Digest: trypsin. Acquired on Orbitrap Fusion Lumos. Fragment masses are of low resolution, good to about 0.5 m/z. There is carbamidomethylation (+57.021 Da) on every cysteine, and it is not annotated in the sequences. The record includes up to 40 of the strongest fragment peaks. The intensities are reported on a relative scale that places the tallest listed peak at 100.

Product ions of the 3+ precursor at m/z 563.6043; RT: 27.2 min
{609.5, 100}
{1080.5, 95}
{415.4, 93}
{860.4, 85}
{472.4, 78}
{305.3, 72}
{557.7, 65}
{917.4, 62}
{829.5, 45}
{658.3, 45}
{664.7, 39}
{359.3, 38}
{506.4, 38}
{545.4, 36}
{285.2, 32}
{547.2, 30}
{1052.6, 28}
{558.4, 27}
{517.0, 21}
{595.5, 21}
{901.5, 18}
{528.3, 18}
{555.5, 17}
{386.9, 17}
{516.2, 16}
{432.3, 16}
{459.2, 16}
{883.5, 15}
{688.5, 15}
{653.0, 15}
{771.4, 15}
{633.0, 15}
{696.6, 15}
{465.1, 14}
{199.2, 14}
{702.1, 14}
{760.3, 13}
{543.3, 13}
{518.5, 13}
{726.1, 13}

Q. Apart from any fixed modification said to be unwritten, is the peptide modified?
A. No reportable modification.

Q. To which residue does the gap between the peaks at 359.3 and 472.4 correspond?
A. The separation is 113.1, consistent with leucine or isoleucine (L/I) at residue mass 113.1.

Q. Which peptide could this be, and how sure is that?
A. GDRVDDSDGYHLLAR 0.99

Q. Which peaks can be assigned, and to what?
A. [(305.3, "y5 2+"), (359.3, "y3"), (386.9, "y6 2+"), (415.4, "y7 2+"), (459.2, "b9 2+"), (472.4, "y4"), (506.4, "y13 3+"), (516.2, "y9 2+"), (543.3, "b5"), (557.7, "p-H2O 3+"), (609.5, "y5 or b11 2+"), (658.3, "b6"), (829.5, "y7"), (860.4, "b8"), (917.4, "b9"), (1080.5, "b10")]

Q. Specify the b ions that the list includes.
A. b5, b6, b8, b9 and b10.

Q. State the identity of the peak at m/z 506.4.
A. The identity of the m/z 506.4 peak is y13 3+: the last 13 residues (RVDDSDGYHLLAR), charge 3+.